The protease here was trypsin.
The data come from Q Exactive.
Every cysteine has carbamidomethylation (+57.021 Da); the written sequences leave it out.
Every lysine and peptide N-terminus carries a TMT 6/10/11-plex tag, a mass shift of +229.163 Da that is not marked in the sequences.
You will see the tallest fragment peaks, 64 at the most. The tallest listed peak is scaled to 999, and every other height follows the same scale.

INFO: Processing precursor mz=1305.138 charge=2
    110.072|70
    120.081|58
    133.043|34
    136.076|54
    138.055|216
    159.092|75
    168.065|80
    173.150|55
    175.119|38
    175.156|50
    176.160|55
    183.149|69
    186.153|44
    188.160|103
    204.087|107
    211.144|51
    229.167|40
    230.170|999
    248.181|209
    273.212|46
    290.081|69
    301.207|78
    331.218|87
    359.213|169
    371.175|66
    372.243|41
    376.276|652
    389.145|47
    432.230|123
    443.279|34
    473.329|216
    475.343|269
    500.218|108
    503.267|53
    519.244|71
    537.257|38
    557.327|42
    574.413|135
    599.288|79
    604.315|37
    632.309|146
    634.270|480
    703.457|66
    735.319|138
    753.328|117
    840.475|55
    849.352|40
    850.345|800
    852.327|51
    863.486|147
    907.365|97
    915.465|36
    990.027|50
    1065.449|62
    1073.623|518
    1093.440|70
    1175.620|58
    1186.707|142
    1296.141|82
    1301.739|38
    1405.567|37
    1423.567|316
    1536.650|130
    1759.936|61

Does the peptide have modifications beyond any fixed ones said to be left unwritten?
Yes. What should be reported: deamidation on N5.

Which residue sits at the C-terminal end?
K = lysine.

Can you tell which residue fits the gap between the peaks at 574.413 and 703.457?
The separation is 129.044, consistent with glutamate (E) at residue mass 129.043.

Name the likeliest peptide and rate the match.
ECDTN(+0.98)GWTNDIPICEVVK 99%

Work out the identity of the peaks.
m/z 376.276: y1
m/z 475.343: y2
m/z 574.413: y3
m/z 703.457: y4
m/z 863.486: y5
m/z 1073.623: y7
m/z 1186.707: y8
m/z 1301.739: y9
m/z 1759.936: y13
m/z 359.213: b1
m/z 519.244: b2
m/z 634.270: b3
m/z 735.319: b4
m/z 850.345: b5
m/z 907.365: b6
m/z 1093.440: b7
m/z 1423.567: b10
m/z 1536.650: b11
m/z 331.218: a1
m/z 1065.449: a7
m/z 1296.141: precursor-H2O²⁺
m/z 183.149: internal IP-CO
m/z 211.144: internal IP
m/z 290.081: internal CE
m/z 371.175: internal PIC
m/z 500.218: internal PICE
m/z 599.288: internal PICEV
m/z 133.043: imm C(cam)
m/z 159.092: imm W
m/z 230.170: intact tag

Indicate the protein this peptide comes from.
Complement factor H (CFH, Q28085), residues 128 to 145.